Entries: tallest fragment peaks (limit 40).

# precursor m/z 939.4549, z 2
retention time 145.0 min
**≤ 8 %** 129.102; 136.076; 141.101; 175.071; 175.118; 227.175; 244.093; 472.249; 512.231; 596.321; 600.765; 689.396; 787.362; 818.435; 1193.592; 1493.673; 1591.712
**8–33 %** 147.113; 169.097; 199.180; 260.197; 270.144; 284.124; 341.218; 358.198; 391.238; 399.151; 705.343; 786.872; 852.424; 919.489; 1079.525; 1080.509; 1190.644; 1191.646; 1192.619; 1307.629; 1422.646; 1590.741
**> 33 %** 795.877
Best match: SSLPADDLC[Carbamidomethyl]TENAIMLK
Est. probability: 99%
Other contenders: none found
PTMs: carbamidomethylation on C9
Bond coverage: 13 of 16
Protein: Cytoplasmic dynein 1 heavy chain 1 (DYNC1H1, Q14204)
Matched peaks: 129.102 y1-18, 141.101 int. PA-28, 147.113 y1, 169.097 int. PA, 175.071 b2, 244.093 int. EN, 260.197 y2, 270.144 b3-18, 284.124 int. PAD, 391.238 y3, 399.151 int. PADD, 512.231 int. PADDL, 689.396 y6, 786.872 y14-18^2, 787.362 y14-17^2, 795.877 y14^2, 818.435 y7, 852.424 y15^2, 919.489 y8, 1079.525 y9, 1192.619 y10, 1307.629 y11, 1422.646 y12, 1493.673 y13, 1590.741 y14

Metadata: The sample under study is from Homo sapiens. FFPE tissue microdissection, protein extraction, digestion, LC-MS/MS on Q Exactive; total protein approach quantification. Experimental condition: material: colorectal tissue, microdissected cells (FFPE); clinical group: adenoma. Fragmentation mode: HCD.